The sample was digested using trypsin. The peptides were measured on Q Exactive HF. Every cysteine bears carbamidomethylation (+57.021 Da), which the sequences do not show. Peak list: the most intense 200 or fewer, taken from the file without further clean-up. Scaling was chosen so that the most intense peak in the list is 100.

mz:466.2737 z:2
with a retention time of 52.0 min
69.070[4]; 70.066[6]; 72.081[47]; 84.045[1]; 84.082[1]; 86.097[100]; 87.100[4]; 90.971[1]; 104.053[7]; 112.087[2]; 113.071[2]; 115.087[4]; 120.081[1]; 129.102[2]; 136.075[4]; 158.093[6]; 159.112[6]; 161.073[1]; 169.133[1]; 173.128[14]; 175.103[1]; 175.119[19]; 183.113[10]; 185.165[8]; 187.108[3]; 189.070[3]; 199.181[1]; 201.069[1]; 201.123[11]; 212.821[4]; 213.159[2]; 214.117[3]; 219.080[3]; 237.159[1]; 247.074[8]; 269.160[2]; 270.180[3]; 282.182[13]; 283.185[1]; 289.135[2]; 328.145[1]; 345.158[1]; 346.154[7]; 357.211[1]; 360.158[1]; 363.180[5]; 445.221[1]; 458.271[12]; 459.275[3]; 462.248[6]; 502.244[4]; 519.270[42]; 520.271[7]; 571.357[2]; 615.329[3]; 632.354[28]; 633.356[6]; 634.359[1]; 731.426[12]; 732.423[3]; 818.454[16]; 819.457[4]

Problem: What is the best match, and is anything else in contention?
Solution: ISVIGVGMR (0.99)

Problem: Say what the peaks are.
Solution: 175.119 y1, 363.180 y3, 462.248 y4, 519.270 y5, 632.354 y6, 731.426 y7, 818.454 y8, 201.123 b2, 158.093 y1-17, 289.135 y2-17, 346.154 y3-17, 445.221 y4-17, 502.244 y5-17, 615.329 y6-17, 183.113 b2-18, 282.182 b3-18, 173.128 a2, 159.112 int(SV-28), 161.073 int(GM-28), 185.165 int(VI-28), 187.108 int(SV), 189.070 int(GM), 213.159 int(VI), 214.117 int(GVG), 270.180 int(VIG), 345.158 int(GVGM), 357.211 int(SVIG), 72.081 imm V, 86.097 imm L/I, 104.053 imm M, 112.087 imm R-17, 87.100 imm L/I isotope, 283.185 b3-18 isotope, 520.271 y5 isotope, 633.356 y6 isotope, 634.359 y6 2nd isotope, 732.423 y7 isotope, 819.457 y8 isotope

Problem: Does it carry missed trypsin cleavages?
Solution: It has none.

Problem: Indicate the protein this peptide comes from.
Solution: Aspartokinase (SAMN04488557_3642, A0A1I7NUD3, Hyphomicrobium facile), residues 423 to 431 (not unique: other genes encoding it, 1).

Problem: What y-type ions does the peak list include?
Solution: y1, y3, y4, y5, y6, y7 and y8.

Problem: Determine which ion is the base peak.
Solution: m/z 86.097 is due to imm L/I, that is, the immonium ion of leucine or isoleucine.